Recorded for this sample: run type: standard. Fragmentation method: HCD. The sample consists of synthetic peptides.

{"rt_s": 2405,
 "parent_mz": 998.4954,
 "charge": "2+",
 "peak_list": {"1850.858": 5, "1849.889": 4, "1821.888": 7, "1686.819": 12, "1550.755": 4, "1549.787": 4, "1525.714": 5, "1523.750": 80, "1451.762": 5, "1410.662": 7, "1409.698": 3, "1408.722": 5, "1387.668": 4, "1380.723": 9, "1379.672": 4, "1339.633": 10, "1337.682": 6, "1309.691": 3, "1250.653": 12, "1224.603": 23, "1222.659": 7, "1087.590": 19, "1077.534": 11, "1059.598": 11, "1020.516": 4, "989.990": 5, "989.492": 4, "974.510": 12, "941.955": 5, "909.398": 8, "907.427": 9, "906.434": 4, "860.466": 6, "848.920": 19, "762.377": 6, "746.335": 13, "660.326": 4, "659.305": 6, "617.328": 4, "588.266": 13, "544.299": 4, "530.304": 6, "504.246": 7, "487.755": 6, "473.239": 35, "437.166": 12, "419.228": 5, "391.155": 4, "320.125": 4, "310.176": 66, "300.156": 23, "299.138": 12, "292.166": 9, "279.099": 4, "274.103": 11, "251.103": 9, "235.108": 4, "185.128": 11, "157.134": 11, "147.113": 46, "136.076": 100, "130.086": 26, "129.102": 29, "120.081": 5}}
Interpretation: IADFGLSRNIYSADYYK
Confidence in the match: 99%
Precursor error: +1.2 ppm
Explained intensity: 85%
Order taken from the database: F4-G5, S7-R8
Assignments: 136.076: imm Y, 1523.750: b14, 310.176: y2, 147.113: y1, 473.239: y3, 129.102: y1-18, 130.086: y1-17, 300.156: b3, 848.920: y14^2, 1087.590: b10, 588.266: y4, 746.335: y6, 974.510: b9, 437.166: internal YSAD, 1250.653: b11, 1686.819: b15, 185.128: b2, 1059.598: a10, 157.134: a2, 274.103: internal SAD, 251.103: internal YS, 292.166: y2-18, 1380.723: a13, 909.398: y7, 1821.888: a16, 504.246: b5, 1222.659: a11, 659.305: y5, 1337.682: b12, 860.466: b8, 762.377: b14^2, 487.755: b9^2, 1408.722: b13, 989.990: prec-17^2, 120.081: imm F, 941.955: y16^2, 906.434: y15^2, 320.125: internal DFG, 1849.889: b16, 279.099: internal DY, 989.492: prec-18^2, 544.299: b10^2, 617.328: b6, 1379.672: y11, 1309.691: a12